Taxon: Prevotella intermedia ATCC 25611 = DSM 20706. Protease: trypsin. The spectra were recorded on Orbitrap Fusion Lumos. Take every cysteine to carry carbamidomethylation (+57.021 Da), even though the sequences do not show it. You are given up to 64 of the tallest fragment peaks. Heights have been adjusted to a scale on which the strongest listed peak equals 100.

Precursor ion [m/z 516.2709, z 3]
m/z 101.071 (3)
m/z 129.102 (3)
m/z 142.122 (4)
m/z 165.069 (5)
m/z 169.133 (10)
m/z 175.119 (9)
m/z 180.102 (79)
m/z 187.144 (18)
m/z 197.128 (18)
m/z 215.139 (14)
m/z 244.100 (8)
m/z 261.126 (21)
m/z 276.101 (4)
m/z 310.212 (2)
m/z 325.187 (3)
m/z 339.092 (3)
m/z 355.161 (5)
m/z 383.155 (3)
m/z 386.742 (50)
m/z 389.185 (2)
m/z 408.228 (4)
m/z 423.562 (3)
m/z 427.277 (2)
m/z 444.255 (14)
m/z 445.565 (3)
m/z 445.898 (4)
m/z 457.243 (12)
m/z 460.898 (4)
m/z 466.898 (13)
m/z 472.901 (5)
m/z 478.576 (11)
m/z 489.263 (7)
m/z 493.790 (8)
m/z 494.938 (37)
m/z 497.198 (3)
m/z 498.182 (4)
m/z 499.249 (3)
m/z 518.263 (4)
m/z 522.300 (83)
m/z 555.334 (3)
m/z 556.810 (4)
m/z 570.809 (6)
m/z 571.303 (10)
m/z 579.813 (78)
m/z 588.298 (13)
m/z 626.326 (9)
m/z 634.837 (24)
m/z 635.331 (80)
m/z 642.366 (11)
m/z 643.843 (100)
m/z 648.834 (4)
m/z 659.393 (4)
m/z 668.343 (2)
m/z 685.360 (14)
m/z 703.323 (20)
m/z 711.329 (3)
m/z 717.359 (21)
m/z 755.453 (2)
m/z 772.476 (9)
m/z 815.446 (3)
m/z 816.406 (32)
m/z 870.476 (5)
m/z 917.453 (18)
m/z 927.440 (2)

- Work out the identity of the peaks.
  101.071 is immonium Q | 175.119 is y1 | 197.128 is b2-64 | 261.126 is b2 | 276.101 is internal M(ox)Q | 325.187 is b3-64 | 386.742 is y6^2 | 389.185 is b3 | 427.277 is y3-17 | 444.255 is y7^2 | 478.576 is y12^3 | 493.790 is y8^2 | 494.938 is p-64^3 | 522.300 is y9^2 | 555.334 is y4-17 | 570.809 is y10-18^2 | 571.303 is y10-17^2 | 579.813 is y10^2 | 634.837 is y11-18^2 | 635.331 is y11-17^2 | 642.366 is y5-17 | 643.843 is y11^2 | 659.393 is y5 | 685.360 is y12-64^2 | 711.329 is b7-64 | 717.359 is y12^2 | 755.453 is y6-17 | 772.476 is y6 | 870.476 is y7-17

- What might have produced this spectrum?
  LM(ox)QN(deam)GVDISQIRR
Probability correct: 0.99